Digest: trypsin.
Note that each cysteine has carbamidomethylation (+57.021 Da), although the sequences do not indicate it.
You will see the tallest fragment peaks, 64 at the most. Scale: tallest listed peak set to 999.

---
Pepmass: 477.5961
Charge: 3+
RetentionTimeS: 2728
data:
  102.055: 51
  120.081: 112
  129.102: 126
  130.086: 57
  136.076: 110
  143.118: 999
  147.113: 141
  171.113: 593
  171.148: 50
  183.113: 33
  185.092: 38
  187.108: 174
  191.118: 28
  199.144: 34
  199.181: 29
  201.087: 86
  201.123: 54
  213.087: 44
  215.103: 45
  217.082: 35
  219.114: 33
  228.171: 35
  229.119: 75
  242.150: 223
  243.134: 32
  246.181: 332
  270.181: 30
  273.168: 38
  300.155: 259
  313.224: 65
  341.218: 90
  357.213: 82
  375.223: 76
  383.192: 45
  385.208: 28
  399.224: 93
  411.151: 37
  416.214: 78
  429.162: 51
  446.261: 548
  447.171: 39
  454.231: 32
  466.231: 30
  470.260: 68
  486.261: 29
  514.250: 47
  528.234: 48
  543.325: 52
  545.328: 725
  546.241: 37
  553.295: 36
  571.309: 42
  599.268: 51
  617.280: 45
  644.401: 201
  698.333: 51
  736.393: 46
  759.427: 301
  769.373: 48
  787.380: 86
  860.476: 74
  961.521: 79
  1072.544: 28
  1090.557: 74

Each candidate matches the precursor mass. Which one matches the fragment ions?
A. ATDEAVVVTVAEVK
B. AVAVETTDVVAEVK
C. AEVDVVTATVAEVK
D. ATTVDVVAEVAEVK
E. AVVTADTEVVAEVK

B = AVAVETTDVVAEVK.

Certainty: high
Peak labels: E immonium 102.055; y1-H2O 129.102; y1-NH3 130.086; a2 143.118; y1 147.113; b2 171.113; int VV-CO 171.148; int DV-CO 187.108; int VV 199.144; int AE 201.087; int VE-CO 201.123; int DV 215.103; int TD 217.082; y2-H2O 228.171; int VE 229.119; b3 242.150; y2 246.181; int VAV 270.181; y5^2 273.168; int AVE 300.155; a4 313.224; b4 341.218; y3-H2O 357.213; y3 375.223; int DVVA 385.208; int VAVE 399.224; y4 446.261; int ETTD 447.171; b5 470.260; y5 545.328; b6-H2O 553.295; b6 571.309; y6 644.401; y7 759.427; b8-H2O 769.373; b8 787.380; y8 860.476; y9 961.521; y10-H2O 1072.544; y10 1090.557